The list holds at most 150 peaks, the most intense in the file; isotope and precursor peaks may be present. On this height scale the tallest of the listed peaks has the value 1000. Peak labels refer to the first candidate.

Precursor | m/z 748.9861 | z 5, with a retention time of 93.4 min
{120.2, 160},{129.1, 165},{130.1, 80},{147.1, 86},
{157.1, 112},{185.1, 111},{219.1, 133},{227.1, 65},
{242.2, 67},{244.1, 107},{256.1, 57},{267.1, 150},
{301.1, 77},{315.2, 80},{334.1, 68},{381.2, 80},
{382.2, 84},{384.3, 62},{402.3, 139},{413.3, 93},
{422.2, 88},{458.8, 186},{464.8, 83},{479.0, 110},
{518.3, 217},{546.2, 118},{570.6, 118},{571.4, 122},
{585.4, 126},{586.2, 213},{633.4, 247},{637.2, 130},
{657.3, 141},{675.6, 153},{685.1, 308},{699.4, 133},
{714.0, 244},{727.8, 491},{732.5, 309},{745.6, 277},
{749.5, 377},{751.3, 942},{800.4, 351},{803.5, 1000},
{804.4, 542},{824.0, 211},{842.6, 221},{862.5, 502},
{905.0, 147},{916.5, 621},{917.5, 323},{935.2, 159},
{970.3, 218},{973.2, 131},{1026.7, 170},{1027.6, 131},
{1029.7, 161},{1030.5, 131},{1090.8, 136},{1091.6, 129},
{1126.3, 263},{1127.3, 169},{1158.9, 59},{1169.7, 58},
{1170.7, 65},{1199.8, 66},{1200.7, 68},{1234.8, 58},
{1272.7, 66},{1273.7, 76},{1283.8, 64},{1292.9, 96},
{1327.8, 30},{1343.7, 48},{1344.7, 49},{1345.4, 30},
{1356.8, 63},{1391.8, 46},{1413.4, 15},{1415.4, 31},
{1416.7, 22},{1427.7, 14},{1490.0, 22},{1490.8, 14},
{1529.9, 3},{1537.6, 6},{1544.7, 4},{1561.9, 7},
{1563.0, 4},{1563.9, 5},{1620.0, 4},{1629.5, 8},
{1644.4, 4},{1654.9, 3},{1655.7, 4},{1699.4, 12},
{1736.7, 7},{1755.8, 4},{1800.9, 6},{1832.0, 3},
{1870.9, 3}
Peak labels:
y1	147.1
y3	381.2
y4	518.3
y5	633.4
y6	732.5
y7	803.5
y7 2+	402.3
y8	916.5
y8 2+	458.8
y9	1029.7
y11	1272.7
y11 2+	637.2
y12	1343.7
y18 2+	973.2
b2	267.1
b3	382.2
b7 2+	422.2
b8 2+	479.0
b10	1169.7
b10 2+	585.4
b12 2+	714.0
b14 2+	842.6
b17 2+	970.3
b18 2+	1026.7
b18 3+	685.1
b19 2+	1090.8
b19 3+	727.8
b20 2+	1126.3
b20 3+	751.3
b21 2+	1199.8
b21 3+	800.4
b22 3+	824.0
b23 2+	1292.9
b23 3+	862.5
b24 2+	1356.8
b24 3+	905.0
y1-H2O	129.1
b23-H2O 2+	1283.8
immonium F	120.2
y7 isotope	804.4
y8 isotope	917.5
y9 isotope	1030.5
y12 isotope	1344.7
Possible peptides:
#1 HEDFDKAINVQEEKIAALQAFADQLIAVDHYAK - 99%
Modifications: none; Backbone bonds with an ion: 23 of 32; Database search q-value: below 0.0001; Protein match: Spectrin alpha chain, non-erythrocytic 1 (Sptan1, P16546); Protein positions: 1487-1519; Stretches of unproven order: H1-E2, F4-A7, N9-V10, Q11-E12, E13-K14, Y31-A32

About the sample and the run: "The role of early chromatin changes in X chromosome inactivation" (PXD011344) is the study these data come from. The sample material stems from Mus musculus. Sample conditions: strain: TX1072 female embryonic stem cell line or derived clone; material: embryonic stem cell nuclear extract; extract: anti-FLAG immunoprecipitation, on-bead digest. Digestion was done with trypsin. Spectra were recorded on Orbitrap Fusion using HCD fragmentation. The fragment scans are low resolution (about ±0.5 m/z).